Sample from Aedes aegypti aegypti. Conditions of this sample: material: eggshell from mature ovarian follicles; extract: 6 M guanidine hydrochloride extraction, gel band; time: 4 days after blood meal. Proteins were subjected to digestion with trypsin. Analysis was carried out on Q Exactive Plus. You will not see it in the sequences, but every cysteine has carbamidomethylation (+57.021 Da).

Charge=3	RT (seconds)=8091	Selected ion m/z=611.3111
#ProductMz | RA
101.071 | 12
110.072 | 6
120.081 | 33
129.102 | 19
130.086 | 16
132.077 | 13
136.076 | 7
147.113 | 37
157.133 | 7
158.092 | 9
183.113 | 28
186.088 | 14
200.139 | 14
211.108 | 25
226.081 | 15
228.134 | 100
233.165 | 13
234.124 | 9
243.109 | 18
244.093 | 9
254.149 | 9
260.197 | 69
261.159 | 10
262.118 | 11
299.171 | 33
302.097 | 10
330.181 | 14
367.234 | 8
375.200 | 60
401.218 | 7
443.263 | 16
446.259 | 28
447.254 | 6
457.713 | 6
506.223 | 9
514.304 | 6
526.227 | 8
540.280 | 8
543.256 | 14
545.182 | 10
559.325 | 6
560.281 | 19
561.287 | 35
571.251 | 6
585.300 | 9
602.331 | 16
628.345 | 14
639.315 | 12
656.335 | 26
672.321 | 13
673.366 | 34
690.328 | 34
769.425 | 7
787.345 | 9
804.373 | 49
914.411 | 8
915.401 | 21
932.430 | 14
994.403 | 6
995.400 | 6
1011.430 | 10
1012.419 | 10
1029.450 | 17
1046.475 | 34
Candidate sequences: {"LNFLNALNQNEDADLK": 0.99}
Formula: C79H126N22O28; Monoisotopic mass: 1830.9112 Da; Bond coverage: 12 of 15; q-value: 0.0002; Observed mass: 1830.911 Da
Marked peaks: 228.134 [b2], 260.197 [y2], 375.200 [b3], 804.373 [y7], 147.113 [y1], 561.287 [y5], 673.366 [b6], 1046.475 [y9], 690.328 [y6], 120.081 [Imm-F], 299.171 [int(LNA)], 446.259 [y4], 656.335 [b6-NH3], 211.108 [b2-NH3], 915.401 [y8-NH3], 129.102 [y1-H2O], 243.109 [int(NQ)], 1029.450 [y9-NH3], 602.331 [b5], 130.086 [y1-NH3], 226.081 [int(NE-H2O)], 200.139 [a2], 186.088 [int(NA)], 932.430 [y8], 233.165 [int(FL-CO)], 672.321 [y6-H2O], 101.071 [Imm-Q], 262.118 [int(NF)], 302.097 [int(DAD)], 261.159 [int(FL)], 585.300 [b5-NH3], 244.093 [int(NE)], 234.124 [int(NF-CO)], 158.092 [int(NA-CO)], 787.345 [y7-NH3], 769.425 [b7-NH3], 457.713 [y8-H2O++]